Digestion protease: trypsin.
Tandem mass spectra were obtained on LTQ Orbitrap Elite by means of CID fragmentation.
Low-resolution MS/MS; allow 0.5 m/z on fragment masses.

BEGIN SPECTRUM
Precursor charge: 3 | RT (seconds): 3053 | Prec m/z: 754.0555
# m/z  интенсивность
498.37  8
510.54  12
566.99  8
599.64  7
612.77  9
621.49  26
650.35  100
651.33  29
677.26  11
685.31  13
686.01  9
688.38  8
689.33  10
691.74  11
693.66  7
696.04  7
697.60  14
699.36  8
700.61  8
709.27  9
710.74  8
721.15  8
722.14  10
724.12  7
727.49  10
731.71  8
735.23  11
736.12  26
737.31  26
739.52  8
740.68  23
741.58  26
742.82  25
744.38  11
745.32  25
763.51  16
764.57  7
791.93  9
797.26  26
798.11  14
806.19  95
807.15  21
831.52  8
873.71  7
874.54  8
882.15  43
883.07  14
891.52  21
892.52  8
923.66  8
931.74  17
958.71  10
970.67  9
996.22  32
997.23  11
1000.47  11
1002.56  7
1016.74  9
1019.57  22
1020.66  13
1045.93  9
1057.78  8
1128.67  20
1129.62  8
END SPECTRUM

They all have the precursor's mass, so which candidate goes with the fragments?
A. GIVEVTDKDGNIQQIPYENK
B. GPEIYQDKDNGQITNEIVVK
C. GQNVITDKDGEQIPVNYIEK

A fits best. Tally of matched b and y ions: 19 for A, 4 for B and 5 for C.

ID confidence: secure, 99%
Ion assignments:
- y5, 650.35
- b15^2, 806.19
- y15^2, 882.15
- y17^2, 996.22
- y5 iso1, 651.33
- b12^2 or y16^3, 621.49
- y8, 1019.57
- y7, 891.52
- b11, 1128.67
- y16^2, 931.74
- y6, 763.51
- y8 iso1, 1020.66
- b18^2, 1000.47
- b5, 498.37
- b11 iso1, 1129.62
- y14^2, 831.52
- y7 iso1, 892.52
- b19^2, 1057.78
- y9^2, 566.99
- y6 iso1, 764.57
- y8-NH3, 1002.56